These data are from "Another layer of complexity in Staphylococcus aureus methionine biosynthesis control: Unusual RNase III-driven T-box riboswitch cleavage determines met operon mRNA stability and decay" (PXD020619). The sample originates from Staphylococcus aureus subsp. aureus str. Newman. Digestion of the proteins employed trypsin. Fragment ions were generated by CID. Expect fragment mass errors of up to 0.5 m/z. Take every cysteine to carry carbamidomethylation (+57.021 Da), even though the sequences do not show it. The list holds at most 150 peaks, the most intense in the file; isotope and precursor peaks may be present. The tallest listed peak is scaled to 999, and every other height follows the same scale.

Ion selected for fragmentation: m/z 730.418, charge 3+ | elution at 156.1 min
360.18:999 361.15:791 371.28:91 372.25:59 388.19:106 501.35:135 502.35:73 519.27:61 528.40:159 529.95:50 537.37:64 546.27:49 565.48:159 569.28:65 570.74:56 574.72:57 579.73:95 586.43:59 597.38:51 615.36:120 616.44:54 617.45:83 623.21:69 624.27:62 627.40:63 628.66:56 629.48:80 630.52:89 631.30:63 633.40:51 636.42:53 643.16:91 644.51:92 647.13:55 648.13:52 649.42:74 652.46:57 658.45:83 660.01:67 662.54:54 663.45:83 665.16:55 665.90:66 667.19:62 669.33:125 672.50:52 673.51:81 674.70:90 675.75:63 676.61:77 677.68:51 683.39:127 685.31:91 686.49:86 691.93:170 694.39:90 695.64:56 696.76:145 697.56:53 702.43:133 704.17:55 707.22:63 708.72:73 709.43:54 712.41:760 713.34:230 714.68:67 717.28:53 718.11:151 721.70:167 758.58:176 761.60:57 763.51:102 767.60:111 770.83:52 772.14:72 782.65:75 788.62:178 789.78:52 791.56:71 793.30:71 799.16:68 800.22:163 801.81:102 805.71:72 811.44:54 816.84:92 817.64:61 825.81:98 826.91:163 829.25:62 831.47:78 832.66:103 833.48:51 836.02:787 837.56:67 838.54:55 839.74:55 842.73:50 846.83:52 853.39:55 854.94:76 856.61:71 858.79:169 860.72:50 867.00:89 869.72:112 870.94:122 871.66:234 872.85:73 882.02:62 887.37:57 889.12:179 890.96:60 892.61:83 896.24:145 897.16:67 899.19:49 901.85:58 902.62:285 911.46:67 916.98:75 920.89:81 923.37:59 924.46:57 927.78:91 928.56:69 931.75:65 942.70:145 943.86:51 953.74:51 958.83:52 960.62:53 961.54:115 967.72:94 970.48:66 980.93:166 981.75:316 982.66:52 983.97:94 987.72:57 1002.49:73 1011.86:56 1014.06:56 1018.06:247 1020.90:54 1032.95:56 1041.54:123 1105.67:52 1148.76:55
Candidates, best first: {"ELYLPAAATFAVAIETFLIK(+8.01)": "very strong"}
PTMs: a heavy SILAC label on K20 | Calculated monoisotopic mass: 2188.2275 Da | Backbone bonds with an ion: 10 of 19 | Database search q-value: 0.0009 | Order not fixed by the main ion series: E1-Y3, P5-T9, F10-A11, F17-L18, I19-K20
Peak labels: b4-18 = 501.35, y4 = 528.40, y5 = 629.48, y11^2 = 630.52, y6 = 758.58, y16^2 = 836.02, y7 = 871.66, y7 13C = 872.85, y17^2 = 892.61, b17-18^2 = 896.24, a9 = 902.62, y8 = 942.70, y8 13C = 943.86, b18^2 = 961.54, b11 = 1148.76